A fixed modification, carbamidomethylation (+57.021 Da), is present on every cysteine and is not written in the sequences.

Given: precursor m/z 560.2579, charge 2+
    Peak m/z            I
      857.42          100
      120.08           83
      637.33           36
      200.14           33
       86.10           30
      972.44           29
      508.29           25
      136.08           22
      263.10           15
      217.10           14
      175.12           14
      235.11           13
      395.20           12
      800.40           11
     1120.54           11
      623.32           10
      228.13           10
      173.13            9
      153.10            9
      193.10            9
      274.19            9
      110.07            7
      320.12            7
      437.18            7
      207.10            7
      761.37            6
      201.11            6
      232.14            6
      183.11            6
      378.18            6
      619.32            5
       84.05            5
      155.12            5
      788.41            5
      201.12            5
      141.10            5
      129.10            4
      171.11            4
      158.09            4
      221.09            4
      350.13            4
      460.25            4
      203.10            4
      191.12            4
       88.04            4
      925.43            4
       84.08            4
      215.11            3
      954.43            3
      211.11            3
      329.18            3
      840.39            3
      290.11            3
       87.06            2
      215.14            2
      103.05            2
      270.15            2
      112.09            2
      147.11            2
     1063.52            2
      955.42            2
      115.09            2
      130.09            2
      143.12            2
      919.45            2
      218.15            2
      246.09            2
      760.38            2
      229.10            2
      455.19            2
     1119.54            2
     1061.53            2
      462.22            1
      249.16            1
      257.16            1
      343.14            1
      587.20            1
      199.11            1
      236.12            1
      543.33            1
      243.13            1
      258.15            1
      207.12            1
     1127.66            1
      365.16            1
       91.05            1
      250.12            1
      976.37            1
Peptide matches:
1. FDGYELYGR (0.99)
Modifications: none | Error: -1.8 ppm | Bonds covered: 8 of 8
Peaks accounted for:
E-H2O immonium	84.05
L/I immonium	86.10
D immonium	88.04
R-NH3 immonium	112.09
F immonium	120.08
Y immonium	136.08
y1-NH3	158.09
y1	175.12
int. GY-CO	193.10
y2-NH3	215.11
int. EL-CO	215.14
int. GY	221.09
y2	232.14
a2	235.11
int. EL	243.13
b2	263.10
b3	320.12
int. GYE	350.13
y3-NH3	378.18
y3	395.20
y4	508.29
y5-H2O	619.32
y5	637.33
y6	800.40
y7-NH3	840.39
y7	857.42
y8-H2O	954.43
y8-NH3	955.42
y8	972.44

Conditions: The sample was sourced from Schistosoma mansoni. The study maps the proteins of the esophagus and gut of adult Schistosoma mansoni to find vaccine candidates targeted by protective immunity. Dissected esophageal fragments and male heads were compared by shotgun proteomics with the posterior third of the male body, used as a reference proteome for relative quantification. Sample details: material: esophageal fragment; time: adult, 45 days after mouse infection. Digestion of the proteins employed trypsin.